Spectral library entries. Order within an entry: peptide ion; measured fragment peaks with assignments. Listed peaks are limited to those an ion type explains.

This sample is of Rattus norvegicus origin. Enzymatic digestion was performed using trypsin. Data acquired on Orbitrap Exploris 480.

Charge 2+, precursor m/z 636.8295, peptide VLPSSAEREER
-----
175.119=41 y1+
185.092=5 PS internal
185.165=47 a2+
213.160=15 b2+
304.161=30 y2+
522.240=30 y9-NH3++
530.754=100 y9++
587.297=24 y10++
589.304=6 y4+
627.826=14 parent-H2O++
859.392=6 y7-NH3+
941.507=5 a9+
946.420=9 y8-NH3+
969.502=12 b9+
1043.473=24 y9-NH3+
1060.492=22 y9+
1098.543=10 b10+
-----
Match probability: 99%